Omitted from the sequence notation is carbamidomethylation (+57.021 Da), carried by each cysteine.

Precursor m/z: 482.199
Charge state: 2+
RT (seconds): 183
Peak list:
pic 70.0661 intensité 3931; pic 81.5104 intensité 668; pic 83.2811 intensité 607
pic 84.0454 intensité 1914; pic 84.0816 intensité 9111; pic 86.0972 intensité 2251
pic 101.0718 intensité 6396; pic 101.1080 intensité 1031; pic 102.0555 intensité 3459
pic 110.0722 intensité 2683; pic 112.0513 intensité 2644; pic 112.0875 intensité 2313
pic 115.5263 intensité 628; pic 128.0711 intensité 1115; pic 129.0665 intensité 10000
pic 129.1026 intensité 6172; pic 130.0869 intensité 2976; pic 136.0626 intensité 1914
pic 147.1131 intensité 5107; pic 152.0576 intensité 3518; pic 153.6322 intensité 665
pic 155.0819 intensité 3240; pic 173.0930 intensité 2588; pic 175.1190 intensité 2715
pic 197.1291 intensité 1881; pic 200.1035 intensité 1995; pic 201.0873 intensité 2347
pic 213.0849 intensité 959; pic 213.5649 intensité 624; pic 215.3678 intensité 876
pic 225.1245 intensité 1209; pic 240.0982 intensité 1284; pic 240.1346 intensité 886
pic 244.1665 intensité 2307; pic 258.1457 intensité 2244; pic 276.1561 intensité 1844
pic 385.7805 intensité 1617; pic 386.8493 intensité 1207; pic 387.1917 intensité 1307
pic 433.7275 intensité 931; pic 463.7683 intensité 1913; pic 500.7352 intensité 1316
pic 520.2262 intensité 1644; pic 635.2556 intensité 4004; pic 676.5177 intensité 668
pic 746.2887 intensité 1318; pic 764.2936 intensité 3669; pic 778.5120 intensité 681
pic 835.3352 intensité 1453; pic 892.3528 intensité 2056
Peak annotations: {"y_1": 147.11, "y_2": 276.16, "y_4": 520.23, "y_5": 635.26, "y_6": 764.29, "y_7": 835.34, "y_8": 892.35, "b_2": 129.07, "b_3": 200.10, "y_1-H2O": 129.10, "y_1-NH3": 130.09, "y_2-H2O": 258.15, "y_3-H2O": 387.19, "y_6-H2O": 746.29, "a_2": 101.07, "imm E-H2O": 84.05, "imm K-NH3": 84.08, "imm K": 101.11, "imm E": 102.06}
Candidates, best first:
1) AGAEDDEEK (0.99)
Calculated mass: 962.3829 Da
Explained intensity: 56%
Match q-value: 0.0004
Source protein: Zinc finger CCCH domain-containing protein 18 (ZC3H18, Q86VM9)
Taxon: Homo sapiens

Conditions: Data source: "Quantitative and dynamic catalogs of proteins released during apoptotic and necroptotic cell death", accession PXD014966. The sample was prepared from Homo sapiens. The proteins were cleaved with trypsin. Fragmented by HCD.